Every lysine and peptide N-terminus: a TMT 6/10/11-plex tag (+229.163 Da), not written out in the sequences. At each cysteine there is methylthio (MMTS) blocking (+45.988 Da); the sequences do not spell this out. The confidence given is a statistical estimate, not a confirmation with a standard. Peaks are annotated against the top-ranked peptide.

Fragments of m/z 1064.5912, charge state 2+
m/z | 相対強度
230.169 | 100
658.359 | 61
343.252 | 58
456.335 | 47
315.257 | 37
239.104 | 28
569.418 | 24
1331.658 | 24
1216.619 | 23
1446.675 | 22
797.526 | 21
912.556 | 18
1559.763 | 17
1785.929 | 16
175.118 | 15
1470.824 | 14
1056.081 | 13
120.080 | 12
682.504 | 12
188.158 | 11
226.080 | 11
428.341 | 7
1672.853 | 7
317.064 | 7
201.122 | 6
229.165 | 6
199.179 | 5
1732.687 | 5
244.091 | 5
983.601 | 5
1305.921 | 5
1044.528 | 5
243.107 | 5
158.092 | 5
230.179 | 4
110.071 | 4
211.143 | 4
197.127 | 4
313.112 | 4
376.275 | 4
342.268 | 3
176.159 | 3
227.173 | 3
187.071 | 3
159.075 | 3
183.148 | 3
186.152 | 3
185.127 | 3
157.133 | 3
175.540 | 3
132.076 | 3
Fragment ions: 175.118 = y1, 658.359 = y6, 1044.528 = y10, 1216.619 = y12, 1331.658 = y13, 1446.675 = y14, 1559.763 = y15, 1672.853 = y16, 1785.929 = y17, 343.252 = b1, 456.335 = b2, 569.418 = b3, 682.504 = b4, 797.526 = b5, 912.556 = b6, 983.601 = b7, 1470.824 = b12, 158.092 = y1-NH3, 315.257 = a1, 428.341 = a2, 1056.081 = precursor-NH3^2, 157.133 = internal AL-CO, 159.075 = internal SA, 185.127 = internal AL, 187.071 = internal DA, 199.179 = internal LI-CO, 227.173 = internal LI, 243.107 = internal NQ, 244.091 = internal DAG, 230.169 = whole tag
Potential peptides:
1) LLILDDATSALDAGNQLR (prob. 99%)
Modified residues: only the fixed ones
Elemental formula: C89[13C]4H159N24[15N]O31
Calculated mass: 2127.1738 Da
Bonds covered: 10 of 17
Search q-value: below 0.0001
Precursor neutral mass: 2127.168 Da
Order not shown by the fragments: S9-D12, A13-L17

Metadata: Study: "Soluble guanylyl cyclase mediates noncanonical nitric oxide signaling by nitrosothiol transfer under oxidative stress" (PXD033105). The study's record names Mus musculus and Rattus norvegicus. The proteins were cleaved with trypsin. MS used: Q Exactive HF.